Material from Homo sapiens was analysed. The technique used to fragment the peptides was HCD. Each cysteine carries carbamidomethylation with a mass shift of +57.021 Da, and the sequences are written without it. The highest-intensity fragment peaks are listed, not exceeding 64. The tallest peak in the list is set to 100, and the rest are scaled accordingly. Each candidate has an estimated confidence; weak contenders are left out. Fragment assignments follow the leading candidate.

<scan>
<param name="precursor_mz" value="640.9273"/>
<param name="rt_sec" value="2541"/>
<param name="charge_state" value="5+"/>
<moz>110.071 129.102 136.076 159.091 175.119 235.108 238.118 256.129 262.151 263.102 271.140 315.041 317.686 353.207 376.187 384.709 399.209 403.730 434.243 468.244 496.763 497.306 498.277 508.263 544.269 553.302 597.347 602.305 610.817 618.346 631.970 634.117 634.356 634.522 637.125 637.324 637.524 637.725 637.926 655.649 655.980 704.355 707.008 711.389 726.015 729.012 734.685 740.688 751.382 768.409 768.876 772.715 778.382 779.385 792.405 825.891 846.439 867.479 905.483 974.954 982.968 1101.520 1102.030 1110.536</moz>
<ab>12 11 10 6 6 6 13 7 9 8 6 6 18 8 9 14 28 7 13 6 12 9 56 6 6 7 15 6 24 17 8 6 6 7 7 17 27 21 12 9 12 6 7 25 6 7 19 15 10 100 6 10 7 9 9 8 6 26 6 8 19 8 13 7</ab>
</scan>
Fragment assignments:
- y1, 175.119
- y2, 262.151
- y3, 399.209
- y4, 498.277
- y5, 597.347
- y6, 711.389
- y7, 768.409
- y7 2+, 384.709
- y8, 867.479
- y8 2+, 434.243
- y12 2+, 618.346
- b12 2+, 704.355
- b13 2+, 768.876
- b17 3+, 655.980
- y7-NH3, 751.382
- b11-H2O 2+, 602.305
- b17-NH3 2+, 974.954
- precursor-H2O 5+, 637.324
- precursor-NH3 5+, 637.524
- int(PGT-H2O), 238.118
- int(PGT), 256.129
- int(VGN), 271.140
- imm(H), 110.071
- imm(W), 159.091
- precursor-NH3 5+ isotope, 637.725
- precursor-NH3 5+ 2nd isotope, 637.926
Peptide: (ac)-KEVVHATEGLDWEDKDAPGTLVGNVVHSR (highly likely)
Modified residues: acetylation on the N-terminus
Elemental formula: C139H218N40O47
Calculated monoisotopic mass: 3199.5898 Da
Mass error: +3.2 ppm
Matched intensity: 58%
From protein: Neurexophilin-2 (NXPH2, O95156)
Precursor neutral mass: 3199.600 Da
Residues whose order the peaks leave open: K1-W12, D14-A17, P18-L21